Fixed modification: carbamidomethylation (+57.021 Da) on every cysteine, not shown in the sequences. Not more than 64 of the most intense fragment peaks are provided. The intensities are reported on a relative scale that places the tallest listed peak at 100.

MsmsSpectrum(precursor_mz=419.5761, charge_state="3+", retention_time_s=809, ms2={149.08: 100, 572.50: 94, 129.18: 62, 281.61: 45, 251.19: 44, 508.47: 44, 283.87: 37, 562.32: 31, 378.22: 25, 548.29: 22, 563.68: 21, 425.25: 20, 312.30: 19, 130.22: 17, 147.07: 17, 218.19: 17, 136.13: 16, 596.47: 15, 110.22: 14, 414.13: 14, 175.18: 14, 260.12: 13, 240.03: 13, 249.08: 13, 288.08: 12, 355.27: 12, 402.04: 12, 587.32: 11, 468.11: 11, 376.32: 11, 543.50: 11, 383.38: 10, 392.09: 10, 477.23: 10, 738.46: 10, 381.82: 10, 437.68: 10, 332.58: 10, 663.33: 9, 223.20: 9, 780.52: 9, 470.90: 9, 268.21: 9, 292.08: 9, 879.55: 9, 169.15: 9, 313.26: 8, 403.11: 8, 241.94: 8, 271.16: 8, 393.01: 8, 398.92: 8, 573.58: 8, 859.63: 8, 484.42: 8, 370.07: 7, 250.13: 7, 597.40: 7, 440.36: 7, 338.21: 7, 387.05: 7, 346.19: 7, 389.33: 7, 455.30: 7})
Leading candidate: LKRPVDAVCAK (confidence 0.99)
Chemical formula: C54H97N17O15S | Monoisotopic mass: 1255.7071 Da | Intensity explained: 34% | Bond coverage: 9 of 10 | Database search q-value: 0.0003 | Protein: Uncharacterized protein (KEC54_02110, A0A2N9AZ19) | Position in protein: 32-42 | Observed mass: 1255.706 Da | Order not fixed by the main ion series: P4-V5
What each peak is:
- y1, 147.07
- y2, 218.19
- y3, 378.22
- y4, 477.23
- y5, 548.29
- y6, 663.33
- y6++, 332.58
- y8, 859.63
- y9++, 508.47
- y10++, 572.50
- b6++, 355.27
- b7, 780.52
- b8, 879.55
- b8++, 440.36
- y1-H2O, 129.18
- b6-H2O++, 346.19
- y7++ or b7-H2O++, 381.82

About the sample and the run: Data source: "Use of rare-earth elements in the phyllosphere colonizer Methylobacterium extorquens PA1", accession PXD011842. Sample: Methylorubrum extorquens PA1. Protease for the digest: trypsin. These are HCD spectra acquired on Orbitrap Fusion. Expect fragment mass errors of up to 0.5 m/z.